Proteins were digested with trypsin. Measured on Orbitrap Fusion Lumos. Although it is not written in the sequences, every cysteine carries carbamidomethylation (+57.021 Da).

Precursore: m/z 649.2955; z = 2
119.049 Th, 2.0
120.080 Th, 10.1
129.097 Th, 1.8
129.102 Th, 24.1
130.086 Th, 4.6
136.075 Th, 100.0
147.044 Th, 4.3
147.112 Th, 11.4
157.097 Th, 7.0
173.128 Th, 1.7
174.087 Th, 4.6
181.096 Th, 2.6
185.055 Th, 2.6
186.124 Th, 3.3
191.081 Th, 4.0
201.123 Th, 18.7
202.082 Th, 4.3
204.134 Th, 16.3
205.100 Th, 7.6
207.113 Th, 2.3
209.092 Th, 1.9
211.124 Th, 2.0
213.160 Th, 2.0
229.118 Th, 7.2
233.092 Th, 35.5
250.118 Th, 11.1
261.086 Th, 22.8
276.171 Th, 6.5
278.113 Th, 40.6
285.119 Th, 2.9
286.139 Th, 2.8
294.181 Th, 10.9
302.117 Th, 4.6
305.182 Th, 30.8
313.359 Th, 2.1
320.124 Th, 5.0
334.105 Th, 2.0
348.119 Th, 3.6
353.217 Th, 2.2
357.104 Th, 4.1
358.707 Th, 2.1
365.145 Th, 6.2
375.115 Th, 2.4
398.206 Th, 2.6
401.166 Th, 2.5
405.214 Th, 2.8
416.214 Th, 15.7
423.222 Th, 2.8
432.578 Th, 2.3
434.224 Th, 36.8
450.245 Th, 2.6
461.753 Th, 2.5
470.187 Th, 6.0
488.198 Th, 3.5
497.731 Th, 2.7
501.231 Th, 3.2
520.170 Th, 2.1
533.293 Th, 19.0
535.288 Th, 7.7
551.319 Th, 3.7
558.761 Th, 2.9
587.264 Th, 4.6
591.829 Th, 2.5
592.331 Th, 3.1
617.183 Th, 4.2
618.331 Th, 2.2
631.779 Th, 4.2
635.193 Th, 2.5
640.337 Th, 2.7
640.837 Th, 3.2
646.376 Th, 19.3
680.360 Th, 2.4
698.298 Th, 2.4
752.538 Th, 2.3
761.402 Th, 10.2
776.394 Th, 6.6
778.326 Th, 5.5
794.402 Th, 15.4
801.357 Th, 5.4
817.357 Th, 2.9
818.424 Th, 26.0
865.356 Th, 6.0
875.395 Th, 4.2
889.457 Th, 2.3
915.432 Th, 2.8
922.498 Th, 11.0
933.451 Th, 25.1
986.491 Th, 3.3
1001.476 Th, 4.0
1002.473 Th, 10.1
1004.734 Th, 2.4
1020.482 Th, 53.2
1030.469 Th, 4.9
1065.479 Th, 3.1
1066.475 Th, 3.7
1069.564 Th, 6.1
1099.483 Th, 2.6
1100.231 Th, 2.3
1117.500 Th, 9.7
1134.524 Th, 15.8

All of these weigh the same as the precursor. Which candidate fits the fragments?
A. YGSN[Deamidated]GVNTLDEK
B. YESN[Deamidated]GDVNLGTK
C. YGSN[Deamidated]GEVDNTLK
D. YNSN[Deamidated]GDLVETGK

(D)
Count the b and y ions that match: 3 for A, 3 for B, 3 for C and 13 for D.

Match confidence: firm
Annotated peaks:
ion	m/z
y1-H2O+	129.102
y1-NH3+	130.086
imm(Y)	136.075
y1+	147.112
internal-NS-CO	174.087
y2-H2O+	186.124
internal-DL-CO	201.123
internal-NS	202.082
y2+	204.134
internal-LV	213.160
internal-DL	229.118
a2+	250.118
b2-NH3+	261.086
b2+	278.113
internal-GDL	286.139
y3+	305.182
b3-NH3+	348.119
b3+	365.145
internal-SN[Deamidated]GD	375.115
internal-N[Deamidated]GDL	401.166
y4-H2O+	416.214
y4+	434.224
b5-NH3+	520.170
y5+	533.293
y11-H2O++	558.761
b6-NH3+	635.193
y6+	646.376
y7+	761.402
y8+	818.424
y9-H2O+	915.432
y9+	933.451
y10-H2O+	1002.473
y10+	1020.482
y11-NH3+	1117.500
y11+	1134.524